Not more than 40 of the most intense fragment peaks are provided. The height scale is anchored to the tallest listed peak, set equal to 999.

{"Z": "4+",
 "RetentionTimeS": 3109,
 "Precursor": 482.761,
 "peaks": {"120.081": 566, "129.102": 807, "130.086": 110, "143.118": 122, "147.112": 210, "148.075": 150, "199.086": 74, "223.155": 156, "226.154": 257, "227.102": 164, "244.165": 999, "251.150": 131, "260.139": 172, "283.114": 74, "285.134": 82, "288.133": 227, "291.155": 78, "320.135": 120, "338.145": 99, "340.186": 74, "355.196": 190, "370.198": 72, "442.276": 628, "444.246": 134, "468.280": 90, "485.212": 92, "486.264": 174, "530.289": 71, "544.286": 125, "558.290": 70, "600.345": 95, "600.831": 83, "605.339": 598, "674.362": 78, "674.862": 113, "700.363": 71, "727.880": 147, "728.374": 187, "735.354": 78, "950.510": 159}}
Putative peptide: [Formyl]-FGIKPEIHHIFHAEPK
How sure: favoured
Alternatives: FGIK[Formyl]PEIHHIFHAEPK (outside chance)
Neutral mass: 1927.015 Da
Interpreted peaks for the leading candidate: 147.112 is y1 | 244.165 is y2 | 444.246 is y4 | 291.155 is y5++ | 728.374 is y6 | 558.290 is y9++ | 727.880 is y12++ | 700.363 is b6 | 950.510 is b8 | 544.286 is b9++ | 600.831 is b10++ | 674.362 is b11++ | 129.102 is y1-H2O | 130.086 is y1-NH3 | 226.154 is y2-H2O | 355.196 is y3-H2O | 148.075 is a1 | 223.155 is IH-CO internal | 227.102 is PE internal | 251.150 is IH internal | 285.134 is FH internal | 320.135 is HAE-H2O internal | 338.145 is HAE internal | 340.186 is PEI internal | 468.280 is IKPE internal | 485.212 is FHAE internal | 120.081 is immonium F | 674.862 is b11++ 13C

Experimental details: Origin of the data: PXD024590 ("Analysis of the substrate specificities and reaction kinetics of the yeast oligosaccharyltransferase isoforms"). The sample is from Saccharomyces cerevisiae. Experimental condition: strain: BY4742 derivative; material: purified oligosaccharyltransferase complex; genotype: OST3 complex only (ost6 deletion, OST3 overexpression, OST4-1D4 tag); extract: tryptic peptides, EndoH deglycosylated. Cleavage enzyme: trypsin. Precursors were fragmented using HCD; instrument: Q Exactive.